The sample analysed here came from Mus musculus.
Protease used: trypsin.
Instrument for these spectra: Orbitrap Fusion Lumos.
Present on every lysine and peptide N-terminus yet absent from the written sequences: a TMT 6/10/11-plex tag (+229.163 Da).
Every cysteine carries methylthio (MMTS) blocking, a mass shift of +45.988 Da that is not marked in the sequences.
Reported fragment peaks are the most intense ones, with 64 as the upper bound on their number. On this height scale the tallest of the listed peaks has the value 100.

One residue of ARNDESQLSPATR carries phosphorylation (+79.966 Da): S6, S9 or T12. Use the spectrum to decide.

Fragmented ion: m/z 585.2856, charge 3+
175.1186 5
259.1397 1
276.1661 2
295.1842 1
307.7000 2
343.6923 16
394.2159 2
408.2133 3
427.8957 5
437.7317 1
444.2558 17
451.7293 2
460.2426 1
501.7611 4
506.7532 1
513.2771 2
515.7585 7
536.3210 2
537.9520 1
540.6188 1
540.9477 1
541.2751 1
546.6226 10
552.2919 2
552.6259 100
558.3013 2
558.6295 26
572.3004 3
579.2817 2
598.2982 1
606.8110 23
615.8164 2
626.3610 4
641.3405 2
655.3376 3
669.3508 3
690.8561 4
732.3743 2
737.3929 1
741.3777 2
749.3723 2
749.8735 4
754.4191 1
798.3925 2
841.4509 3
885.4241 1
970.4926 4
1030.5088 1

A modification at S9 accounts for b6^2 at 451.7293, b7^2 at 515.7585 and b8^2 at 572.3004, whereas one at S6 does not. y2 at 276.1661 and y4 at 444.2558 will fit S9 but will not fit T12. Answer: S9 (ARNDESQLS[Phospho]PATR).

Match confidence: very strong
Interpreted peaks:
ion	m/z
y1	175.1186
y2	276.1661
y4	444.2558
b4^2	343.6923
b5^2	408.2133
b6^2	451.7293
b7	1030.5088
b7^2	515.7585
b8^2	572.3004
y2-NH3	259.1397
y5-H3PO4	513.2771
y6-H3PO4	626.3610
y7-H3PO4	754.4191
y8-H3PO4	841.4509
y9-H3PO4	970.4926
b4-NH3	669.3508
b5-NH3	798.3925
b6-NH3	885.4241
b7-H2O^2	506.7532
b9-H3PO4^2	606.8110
b10-H3PO4^2	655.3376
b11-H3PO4^2	690.8561
b12-H3PO4^2	741.3777
p-H3PO4^3	552.6259
p-H2O^3	579.2817